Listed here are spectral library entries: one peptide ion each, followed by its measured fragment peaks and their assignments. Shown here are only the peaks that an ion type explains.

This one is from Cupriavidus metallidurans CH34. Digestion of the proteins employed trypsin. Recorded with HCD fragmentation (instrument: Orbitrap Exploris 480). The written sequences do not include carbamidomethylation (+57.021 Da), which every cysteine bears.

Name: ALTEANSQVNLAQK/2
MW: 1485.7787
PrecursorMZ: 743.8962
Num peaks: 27
157.133 100 a2
185.128 67 b2
257.161 17 y2-H2O
258.145 26 y2-NH3
268.165 43 b3-H2O
284.123 8 int(TEA-H2O)
286.176 31 b3
302.135 26 int(TEA)
330.139 13 int(NSQ)
346.208 47 y3
397.210 23 b4-H2O
415.217 11 b4
459.293 28 y4
468.243 9 b5-H2O
486.261 9 b5
573.333 56 y5
672.403 42 y6
783.438 10 y7-NH3
800.463 18 y7
870.471 10 y8-NH3
887.491 42 y8
984.519 12 y9-NH3
1001.539 50 y9
1055.550 17 y10-NH3
1072.574 51 y10
1201.615 18 y11
1302.667 17 y12
ID confidence: near certain

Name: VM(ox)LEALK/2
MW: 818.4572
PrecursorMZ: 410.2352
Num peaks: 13
86.097 100 imm. L/I
101.107 6 imm. K
129.102 49 y1-H2O
130.086 23 y1-NH3
147.113 33 y1
183.114 8 b2-CH4SO
247.111 12 b2
314.172 14 int(LEA)
331.234 8 y3
378.235 11 prec-CH4SO++
573.361 20 y5
656.393 11 y6-CH4SO
720.391 13 y6
ID confidence: very likely

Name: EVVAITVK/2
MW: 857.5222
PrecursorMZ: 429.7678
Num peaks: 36
102.055 15 a1
129.102 21 y1-H2O
130.086 13 y1-NH3
143.118 16 int(VA-CO)
147.113 49 y1
157.133 9 int(AI-CO)
171.113 16 int(VA)
171.149 3 int(VV-CO)
185.129 7 int(AI)
197.129 4 int(IT-H2O)
199.143 3 int(VV)
201.123 100 a2
211.107 14 b2-H2O
215.138 10 int(IT)
228.171 5 y2-H2O
229.118 18 b2
230.662 2 y4++
246.181 31 y2
268.165 16 int(AIT-H2O)
270.179 2 int(VVA)
284.197 4 int(VAI)
286.176 19 int(AIT)
310.176 31 b3-H2O
315.711 2 y6++
328.187 3 b3
329.217 2 y3-H2O
347.228 60 y3
381.213 8 b4-H2O
385.245 14 int(VAIT)
442.303 5 y4-H2O
460.313 35 y4
513.340 2 y5-H2O
531.349 85 y5
612.406 2 y6-H2O
630.418 52 y6
729.492 1 y7
ID confidence: near certain

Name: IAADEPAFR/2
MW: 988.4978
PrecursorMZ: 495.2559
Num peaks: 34
112.087 2 imm. R-NH3
115.087 11 int(AA-CO)
120.081 11 imm. F
141.102 5 int(PA-CO)
143.082 9 int(AA)
157.133 87 a2
158.093 4 y1-NH3
159.076 73 int(AD-CO)
169.097 11 int(PA)
175.119 30 y1
185.128 79 b2
187.071 27 int(AD)
217.082 3 int(DE-CO)
245.076 7 int(DE)
245.642 7 y4++
256.166 4 b3
258.107 8 int(AAD)
298.140 3 int(EPA)
305.161 9 y2-NH3
316.113 4 int(ADE)
322.187 4 y2
342.131 2 int(DEP)
359.160 2 y6-NH3++
371.194 3 b4
387.150 2 int(AADE)
393.223 4 y3
473.254 15 y4-NH3
490.277 95 y4
601.310 14 y5-H2O
619.319 77 y5
734.346 38 y6
805.384 100 y7
858.410 2 y8-H2O
876.419 82 y8
ID confidence: near certain